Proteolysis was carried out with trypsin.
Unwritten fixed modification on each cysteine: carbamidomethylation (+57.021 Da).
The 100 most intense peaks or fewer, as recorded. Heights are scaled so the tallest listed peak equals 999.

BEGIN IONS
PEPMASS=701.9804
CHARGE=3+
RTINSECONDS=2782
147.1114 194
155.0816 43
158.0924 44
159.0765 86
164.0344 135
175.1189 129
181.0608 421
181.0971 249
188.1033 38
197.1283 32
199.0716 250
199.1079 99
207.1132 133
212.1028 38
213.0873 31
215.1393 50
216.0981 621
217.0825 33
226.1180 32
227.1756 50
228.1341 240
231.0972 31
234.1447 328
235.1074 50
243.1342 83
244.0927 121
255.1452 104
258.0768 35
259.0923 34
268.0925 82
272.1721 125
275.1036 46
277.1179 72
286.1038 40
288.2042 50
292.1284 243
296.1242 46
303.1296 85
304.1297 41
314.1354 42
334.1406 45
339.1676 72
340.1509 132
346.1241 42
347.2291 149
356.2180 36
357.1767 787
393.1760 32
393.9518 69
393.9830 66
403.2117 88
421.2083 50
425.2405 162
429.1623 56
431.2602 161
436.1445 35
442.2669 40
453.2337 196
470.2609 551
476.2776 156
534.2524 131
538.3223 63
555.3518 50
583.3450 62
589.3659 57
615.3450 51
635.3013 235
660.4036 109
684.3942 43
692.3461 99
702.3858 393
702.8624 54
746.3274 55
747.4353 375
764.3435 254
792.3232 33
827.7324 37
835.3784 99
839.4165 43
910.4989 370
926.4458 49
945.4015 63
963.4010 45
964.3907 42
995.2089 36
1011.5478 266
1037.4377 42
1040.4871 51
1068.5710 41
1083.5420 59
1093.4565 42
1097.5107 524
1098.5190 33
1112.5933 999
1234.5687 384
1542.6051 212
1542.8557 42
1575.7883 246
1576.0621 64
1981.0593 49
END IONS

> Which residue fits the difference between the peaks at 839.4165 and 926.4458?
The residue matching the gap of 87.0293 is serine (S), residue mass 87.0320.

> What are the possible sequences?
SQSSFEGFHGNSFSEELSK
Certainty: 99%
Other possibilities: none in contention

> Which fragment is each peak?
[(147.1114, "y(1)"), (234.1447, "y(2)"), (347.2291, "y(3)"), (692.3461, "y(6)"), (839.4165, "y(7)"), (926.4458, "y(8)"), (1040.4871, "y(9)"), (1097.5107, "y(10)"), (1234.5687, "y(11)"), (216.0981, "b(2)"), (303.1296, "b(3)"), (199.0716, "b(2)-NH3"), (286.1038, "b(3)-NH3"), (188.1033, "a(2)"), (334.1406, "internal FEG"), (346.1241, "internal SEE"), (304.1297, "b(3) isotope"), (1098.5190, "y(10) isotope")]
Probably mixed in: YQTTYSALSTLR [z=2] - y(1) 175.1189, y(2) 288.2042, b(2) 292.1284, b(3) 393.1760, y(5) 589.3659, y(6) 660.4036, y(7) 747.4353, y(8) 910.4989, y(9) 1011.5478, y(10) 1112.5933